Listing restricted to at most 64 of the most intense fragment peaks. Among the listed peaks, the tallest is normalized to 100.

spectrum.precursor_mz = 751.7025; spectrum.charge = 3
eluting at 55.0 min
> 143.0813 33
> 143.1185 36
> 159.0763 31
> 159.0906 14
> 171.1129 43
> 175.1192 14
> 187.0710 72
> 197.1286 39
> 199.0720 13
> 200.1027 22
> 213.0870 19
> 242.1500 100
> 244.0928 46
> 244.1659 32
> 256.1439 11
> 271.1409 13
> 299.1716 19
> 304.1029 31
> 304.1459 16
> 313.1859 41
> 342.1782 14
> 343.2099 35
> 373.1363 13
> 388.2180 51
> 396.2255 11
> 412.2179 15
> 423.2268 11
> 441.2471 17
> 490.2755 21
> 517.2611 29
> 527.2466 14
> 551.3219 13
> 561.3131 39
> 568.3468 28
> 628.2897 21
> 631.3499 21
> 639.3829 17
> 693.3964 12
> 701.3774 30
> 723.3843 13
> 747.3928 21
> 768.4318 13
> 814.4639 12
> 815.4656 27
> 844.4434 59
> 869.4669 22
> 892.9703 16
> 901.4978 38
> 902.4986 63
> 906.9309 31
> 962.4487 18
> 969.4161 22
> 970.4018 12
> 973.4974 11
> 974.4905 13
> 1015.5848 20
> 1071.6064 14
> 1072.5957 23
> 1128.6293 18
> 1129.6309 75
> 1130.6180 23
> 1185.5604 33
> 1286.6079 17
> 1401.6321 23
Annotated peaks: 175.1192 -> y1 +R, 343.2099 -> y3 +PA, 490.2755 -> y4 +F, 561.3131 -> y5 +A, 747.3928 -> y6 +W, 844.4434 -> y7 +P, 973.4974 -> y8 +E, 1185.5604 -> y10 +PD, 1286.6079 -> y11 +T, 1401.6321 -> y12 +D, 906.9309 -> y16 2+, 143.0813 -> b2 +AA, 242.1500 -> b3 +V, 313.1859 -> b4 +A, 441.2471 -> b5 +Q, 962.4487 -> y17-NH3 2+, 299.1716 -> VAQ internal, 396.2255 -> VAQP internal, 412.2179 -> PDAK internal, 527.2466 -> PDAKD internal, 628.2897 -> PDAKDT internal, 159.0906 -> immonium W
Sequence: AAVAQPDAKDTPDEPWAFPAR (confident, 99%)
Elemental formula: C101H149N27O32
Precursor error: -0.2 ppm
Intensity explained: 36%
Bond coverage: 14 of 20
Protein's organism: Bos taurus
Residues the ladder does not order: P6-K9, P12-D13, P19-A20
Likely co-fragmented peptide: DAGEGGLSLAIEGPSK, charge 2, m/z 750.88; its peaks: 187.0710 -> b2, 244.0928 -> b3, 373.1363 -> b4, 388.2180 -> y4, 517.2611 -> y5, 701.3774 -> y7, 814.4639 -> y8, 901.4978 -> y9, 1071.6064 -> y11, 1128.6293 -> y12

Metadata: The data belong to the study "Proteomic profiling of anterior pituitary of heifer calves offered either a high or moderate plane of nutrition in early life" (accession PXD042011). The origin of the sample is Bos taurus. Sample conditions: material: anterior pituitary; time: 21 weeks of age. The digestion used trypsin. MS2 spectra: HCD, acquired on Q Exactive HF.